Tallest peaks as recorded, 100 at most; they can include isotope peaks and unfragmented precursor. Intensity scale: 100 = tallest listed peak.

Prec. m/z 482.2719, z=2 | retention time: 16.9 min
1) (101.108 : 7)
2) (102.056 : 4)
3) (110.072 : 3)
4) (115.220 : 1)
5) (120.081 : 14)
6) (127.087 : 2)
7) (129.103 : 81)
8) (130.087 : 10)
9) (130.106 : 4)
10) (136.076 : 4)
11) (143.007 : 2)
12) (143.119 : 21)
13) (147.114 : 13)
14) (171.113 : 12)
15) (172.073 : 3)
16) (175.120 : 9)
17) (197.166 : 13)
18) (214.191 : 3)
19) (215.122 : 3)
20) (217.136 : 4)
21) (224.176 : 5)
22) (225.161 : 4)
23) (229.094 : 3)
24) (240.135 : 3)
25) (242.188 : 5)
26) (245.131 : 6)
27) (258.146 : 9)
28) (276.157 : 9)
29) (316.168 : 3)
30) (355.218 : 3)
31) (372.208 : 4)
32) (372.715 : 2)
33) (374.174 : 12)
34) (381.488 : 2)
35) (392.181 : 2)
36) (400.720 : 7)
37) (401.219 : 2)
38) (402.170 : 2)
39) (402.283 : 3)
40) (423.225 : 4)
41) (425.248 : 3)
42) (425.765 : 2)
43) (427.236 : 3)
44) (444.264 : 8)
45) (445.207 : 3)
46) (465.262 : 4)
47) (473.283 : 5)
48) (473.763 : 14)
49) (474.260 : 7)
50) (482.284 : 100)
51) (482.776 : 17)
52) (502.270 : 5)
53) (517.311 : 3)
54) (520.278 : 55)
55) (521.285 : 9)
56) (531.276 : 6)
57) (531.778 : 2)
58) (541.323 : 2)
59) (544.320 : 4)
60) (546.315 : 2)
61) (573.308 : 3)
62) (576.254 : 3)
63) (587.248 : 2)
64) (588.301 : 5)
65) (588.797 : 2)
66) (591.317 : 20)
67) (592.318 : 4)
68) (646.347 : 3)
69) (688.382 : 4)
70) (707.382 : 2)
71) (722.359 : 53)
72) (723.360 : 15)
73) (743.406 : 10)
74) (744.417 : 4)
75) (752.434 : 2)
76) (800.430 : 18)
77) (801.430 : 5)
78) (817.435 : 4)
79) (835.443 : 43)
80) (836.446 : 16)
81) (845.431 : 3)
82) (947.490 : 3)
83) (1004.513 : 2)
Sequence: KLMAPFEK [99%]
Elemental formula: C45H74N10O11S
Monoisotopic mass: 962.5259 Da
Precursor error: +3.4 ppm
Share of listed intensity explained: 59%
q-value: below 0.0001
Neutral mass: 962.529 Da
Residues the ladder does not order: none
Peak assignments: 147.114 -> y1, 276.157 -> y2, 423.225 -> y3, 520.278 -> y4, 591.317 -> y5, 722.359 -> y6, 835.443 -> y7, 242.188 -> b2, 444.264 -> b4, 541.323 -> b5, 688.382 -> b6, 817.435 -> b7, 129.103 -> y1-H2O, 130.087 -> y1-NH3, 258.146 -> y2-H2O, 502.270 -> y4-H2O, 573.308 -> y5-H2O, 224.176 -> b2-H2O, 225.161 -> b2-NH3, 355.218 -> b3-H2O, 427.236 -> b4-NH3, 101.108 -> a1, 214.191 -> a2, 473.763 -> precursor-NH3 2+, 245.131 -> int(LM), 316.168 -> int(APF), 374.174 -> int(PFE), 445.207 -> int(APFE), 102.056 -> E immonium, 120.081 -> F immonium, 130.106 -> y1-H2O isotope, 474.260 -> precursor-NH3 2+ isotope, 521.285 -> y4 isotope, 592.318 -> y5 isotope, 723.360 -> y6 isotope, 836.446 -> y7 isotope
Probably co-isolated: AVVNGGFGPEDVKR/3 at m/z 482.25, with 171.113 -> b2, 175.120 -> y1, 402.283 -> y3, 517.311 -> y4, 743.406 -> y6, 800.430 -> y7

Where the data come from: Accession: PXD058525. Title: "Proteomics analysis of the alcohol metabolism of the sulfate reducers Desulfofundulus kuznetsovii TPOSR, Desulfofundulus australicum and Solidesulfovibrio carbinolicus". Label-free proteomics of sulfate-reducing bacteria grown on different alcohols as electron donors, with lactate as a non-alcohol control, to identify the alcohol dehydrogenases and aldehyde oxidoreductases used. Desulfofundulus kuznetsovii TPOSR was grown on methanol, ethanol, propanediols, butanol, pentanol and heptanol, with and without cobalt and vitamin B12. Desulfofundulus australicum and Solidesulfovibrio carbinolicus were grown on methanol, ethanol and lactate, in biological triplicates. Recorded for this sample: material: cells; genotype: wild type; treatment: electron donor: ethanol; dose: 20 mM; medium: sulfate basal medium with cobalt and vitamin B12; time: mid-exponential phase. Digestion: trypsin. Fragment spectra were generated by HCD and measured on Orbitrap Exploris 480.